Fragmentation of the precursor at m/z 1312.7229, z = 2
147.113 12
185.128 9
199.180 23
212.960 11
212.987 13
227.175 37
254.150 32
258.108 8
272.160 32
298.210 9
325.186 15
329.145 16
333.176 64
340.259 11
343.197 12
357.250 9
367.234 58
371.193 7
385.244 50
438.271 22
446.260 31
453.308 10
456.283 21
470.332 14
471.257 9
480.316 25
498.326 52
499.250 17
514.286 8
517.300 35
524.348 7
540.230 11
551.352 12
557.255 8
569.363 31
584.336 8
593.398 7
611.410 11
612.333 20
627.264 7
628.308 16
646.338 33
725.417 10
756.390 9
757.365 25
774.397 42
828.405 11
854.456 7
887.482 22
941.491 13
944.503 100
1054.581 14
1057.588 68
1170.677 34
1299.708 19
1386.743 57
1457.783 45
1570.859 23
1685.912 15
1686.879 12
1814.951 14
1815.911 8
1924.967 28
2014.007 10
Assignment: LLLSALAQEDLASEILGLQEAIGEK
Match confidence: 99%
Alternative assignments: none found
Molecular formula: C116H198N28O40 | Share of listed intensity explained: 73% | Source protein: Retinoic acid-induced protein 1 (RAI1, Q7Z5J4) | Residues: 597-621 | Order not shown by the fragments: S4-A5, A7-Q8, G23-E24
Fragment ions:
y9 944.503
y10 1057.588
y3 333.176
y13 1386.743
b5 498.326
internal-LLSA 385.244
y14 1457.783
y7 774.397
b2 227.175
y5 517.300
y11 1170.677
y6 646.338
internal-LSA 272.160
internal-LSA-H2O 254.150
y4 446.260
y18-H2O 1924.967
b5-H2O 480.316
y7-NH3 757.365
y15 1570.859
a2 199.180
y8 887.482
y12 1299.708
internal-AQE 329.145
y16 1685.912
b10 1054.581
y17 1814.951
a5 470.332
internal-SALA 343.197
y1 147.113
b3 340.259
b6 611.410
y19 2014.007
y7-H2O 756.390
internal-AL 185.128
internal-QE 258.108
b6-H2O 593.398
internal-LQE 371.193

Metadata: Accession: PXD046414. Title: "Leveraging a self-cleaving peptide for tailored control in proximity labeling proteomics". Sample origin: Homo sapiens. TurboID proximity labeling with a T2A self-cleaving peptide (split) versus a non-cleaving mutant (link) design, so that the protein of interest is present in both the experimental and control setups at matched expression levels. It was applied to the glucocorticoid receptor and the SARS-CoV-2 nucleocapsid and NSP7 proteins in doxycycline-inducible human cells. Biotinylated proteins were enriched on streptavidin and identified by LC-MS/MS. Experimental condition: material: cells; extract: streptavidin pull-down of biotinylated proteins. Digestion protease: trypsin. MS used: Q Exactive HF. Fragments with a clear isotope pattern were recalculated as singly charged ions.